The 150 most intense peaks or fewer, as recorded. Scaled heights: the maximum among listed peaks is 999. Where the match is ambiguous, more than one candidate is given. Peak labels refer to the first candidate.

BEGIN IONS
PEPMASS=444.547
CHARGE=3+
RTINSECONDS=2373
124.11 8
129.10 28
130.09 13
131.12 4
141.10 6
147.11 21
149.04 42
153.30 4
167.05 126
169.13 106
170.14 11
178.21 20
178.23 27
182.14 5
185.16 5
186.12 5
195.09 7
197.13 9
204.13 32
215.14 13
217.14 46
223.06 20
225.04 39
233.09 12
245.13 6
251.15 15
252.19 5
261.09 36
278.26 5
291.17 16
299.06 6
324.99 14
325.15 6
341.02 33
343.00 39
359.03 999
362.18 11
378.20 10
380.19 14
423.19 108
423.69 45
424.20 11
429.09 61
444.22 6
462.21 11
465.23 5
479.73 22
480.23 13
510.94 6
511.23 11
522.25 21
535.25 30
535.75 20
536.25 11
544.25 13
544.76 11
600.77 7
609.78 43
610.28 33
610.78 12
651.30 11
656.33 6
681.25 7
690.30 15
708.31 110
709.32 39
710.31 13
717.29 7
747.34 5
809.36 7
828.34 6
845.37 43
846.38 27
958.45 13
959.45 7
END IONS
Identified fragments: y8 = 708.31 | y9^2+ = 423.19 | a2 = 217.14 | y9^2+ M+1 = 423.69 | y9 = 845.37 | y12^2+ = 609.78 | y8 M+1 = 709.32 | y12^2+ M+1 = 610.28 | y2 = 204.13 | y11-18^2+ = 535.25 | y1-18 = 129.10 | y9 M+1 = 846.38 | y10^2+ = 479.73 | y1 = 147.11 | y6 = 522.25 | y11-18^2+ M+1 = 535.75 | y3 = 291.17 | int(ELH) = 380.19 | y10 = 958.45 | y10^2+ M+1 = 480.23 | y11^2+ = 544.25 | y1-17 = 130.09 | y12^2+ M+2 = 610.78 | int(ELH-18) = 362.18 | int(MELH) = 511.23 | y11^2+ M+1 = 544.76 | y7 = 651.30 | y9^2+ M+2 = 424.20 | y4 = 378.20 | y12-18^2+ = 600.77 | b2 = 245.13 | y9-17 = 828.34 | y2-18 = 186.12 | y5 = 465.23
Best hit: LMELHGEGSSSGK, 99%
Modifications: none
Molecular formula: C54H90N16O21S
Calculated mass: 1330.6187 Da
Share of listed intensity explained: 32%
Bond coverage: 12 of 12
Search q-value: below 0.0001
Protein match: Small ribosomal subunit protein eS1 (RPS3A, P61247)
Protein's organism: Homo sapiens
Neutral mass: 1330.619 Da

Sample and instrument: In terms of species, the sample is from Homo sapiens. Sample conditions: strain: HEK293T; material: cells; genotype: mysterin ATPase mutant (K2426A/K2775A) overexpression; extract: K-ε-GG ubiquitin remnant peptide enrichment. The peptides result from digestion with trypsin. Data were collected with HCD fragmentation on Orbitrap Fusion Lumos.